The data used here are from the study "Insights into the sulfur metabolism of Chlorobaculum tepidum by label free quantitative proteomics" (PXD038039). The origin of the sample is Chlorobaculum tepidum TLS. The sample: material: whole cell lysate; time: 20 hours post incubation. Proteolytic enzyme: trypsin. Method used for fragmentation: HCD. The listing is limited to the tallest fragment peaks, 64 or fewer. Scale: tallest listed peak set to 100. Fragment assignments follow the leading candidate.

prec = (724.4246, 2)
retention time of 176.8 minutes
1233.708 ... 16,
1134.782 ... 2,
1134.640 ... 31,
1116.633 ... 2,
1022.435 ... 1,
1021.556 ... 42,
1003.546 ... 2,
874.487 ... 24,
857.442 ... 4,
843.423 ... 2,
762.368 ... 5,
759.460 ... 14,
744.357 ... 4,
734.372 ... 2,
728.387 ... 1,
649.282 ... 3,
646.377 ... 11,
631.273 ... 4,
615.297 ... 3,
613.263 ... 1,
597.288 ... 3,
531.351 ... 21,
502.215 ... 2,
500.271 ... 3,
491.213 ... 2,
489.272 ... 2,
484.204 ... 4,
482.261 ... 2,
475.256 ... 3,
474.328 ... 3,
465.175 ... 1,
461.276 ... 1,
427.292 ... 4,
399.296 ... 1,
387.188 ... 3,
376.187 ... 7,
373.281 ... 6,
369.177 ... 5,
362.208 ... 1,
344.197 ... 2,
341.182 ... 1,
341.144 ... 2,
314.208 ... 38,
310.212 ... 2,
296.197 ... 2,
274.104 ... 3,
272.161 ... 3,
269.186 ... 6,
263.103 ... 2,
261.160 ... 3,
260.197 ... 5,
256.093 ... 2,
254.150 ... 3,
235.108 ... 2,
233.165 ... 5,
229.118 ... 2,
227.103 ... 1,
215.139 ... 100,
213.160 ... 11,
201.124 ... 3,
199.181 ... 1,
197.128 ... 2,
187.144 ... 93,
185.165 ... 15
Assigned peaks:
m/z 260.197: y2 +LK
m/z 373.281: y3 +L
m/z 474.328: y4 +T
m/z 531.351: y5 +G
m/z 646.377: y6 +D
m/z 759.460: y7 +I
m/z 874.487: y8 +D
m/z 1021.556: y9 +F
m/z 1134.640: y10 +L
m/z 1233.708: y11 +V
m/z 215.139: b2 +TL
m/z 314.208: b3 +V
m/z 427.292: b4 +L
m/z 1003.546: y9-18
m/z 1116.633: y10-18
m/z 197.128: b2-18
m/z 296.197: b3-18
m/z 187.144: a2
m/z 399.296: a4
m/z 185.165: int. LV-28
m/z 201.124: int. DI-28
m/z 213.160: int. LV
m/z 229.118: int. DI
m/z 233.165: int. LF-28
m/z 235.108: int. FD-28
m/z 254.150: int. GTL-18
m/z 256.093: int. DGT-18
m/z 261.160: int. LF
m/z 263.103: int. FD
m/z 272.161: int. GTL
m/z 274.104: int. DGT
m/z 376.187: int. LFD
m/z 387.188: int. IDGT
m/z 475.256: int. VLFD
m/z 489.272: int. LFDI
m/z 491.213: int. FDID
Ranked matches:
#1 TLVLFDIDGTLLK (prob. 0.99)
Formula: C68H114N14O20; Calculated monoisotopic mass: 1446.8334 Da; Precursor error: +0.9 ppm; Intensity explained: 87%; Protein: Hydrolase, haloacid dehalogenase-like family (CT1708, Q8KBS5); Protein positions: 4-16; Taxon: Chlorobaculum tepidum; Observed mass: 1446.835 Da; Order not shown by the fragments: T1-L2, L12-K13